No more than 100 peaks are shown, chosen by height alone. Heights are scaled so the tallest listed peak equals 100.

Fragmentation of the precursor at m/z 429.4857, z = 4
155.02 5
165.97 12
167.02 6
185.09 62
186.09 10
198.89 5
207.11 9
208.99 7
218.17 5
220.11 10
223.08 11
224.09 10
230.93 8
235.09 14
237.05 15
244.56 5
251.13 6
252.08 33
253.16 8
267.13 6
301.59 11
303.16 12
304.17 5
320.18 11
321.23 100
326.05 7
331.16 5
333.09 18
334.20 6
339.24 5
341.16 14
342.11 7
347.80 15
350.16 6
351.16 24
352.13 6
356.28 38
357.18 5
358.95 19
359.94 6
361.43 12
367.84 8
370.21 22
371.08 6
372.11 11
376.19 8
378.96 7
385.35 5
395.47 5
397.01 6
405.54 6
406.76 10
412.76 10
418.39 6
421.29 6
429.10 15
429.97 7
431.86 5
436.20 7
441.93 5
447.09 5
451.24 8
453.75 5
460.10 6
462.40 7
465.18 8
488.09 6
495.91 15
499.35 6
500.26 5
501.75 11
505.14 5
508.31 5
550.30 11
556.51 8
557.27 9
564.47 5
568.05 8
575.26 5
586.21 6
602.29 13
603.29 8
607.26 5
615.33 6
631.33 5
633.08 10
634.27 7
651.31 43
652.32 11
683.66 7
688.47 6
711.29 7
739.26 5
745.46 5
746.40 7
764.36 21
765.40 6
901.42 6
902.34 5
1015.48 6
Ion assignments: y1 = 185.09 | y2 = 321.23 | y3 = 436.20 | y4 = 550.30 | y5 = 651.31 | y6 = 764.36 | y7 = 901.42 | y7²⁺ = 451.24 | y8 = 1015.48 | y8²⁺ = 508.31 | y12³⁺ = 501.75 | b3 = 350.16 | b6²⁺ = 351.16 | y2-H2O = 303.16 | y6-H2O = 746.40 | y5 iso1 = 652.32 | y6 iso1 = 765.40
Peptide: LVHNVHNHITNDK[Label:13C(6)15N(2)]R[Label:13C(6)15N(4)]
Estimated confidence: 99%
Error: -0.3 ppm | Explained intensity: 32% | Source protein: Uncharacterized protein C14orf93 (C14orf93, Q9H972) | Protein's organism: Homo sapiens | Observed mass: 1713.914 Da

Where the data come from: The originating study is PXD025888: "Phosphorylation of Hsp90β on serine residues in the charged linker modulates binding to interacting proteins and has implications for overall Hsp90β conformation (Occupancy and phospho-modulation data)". The sample is from Homo sapiens. Instrument: Orbitrap Fusion. Fragments were measured at unit resolution, so match them within 0.5 m/z.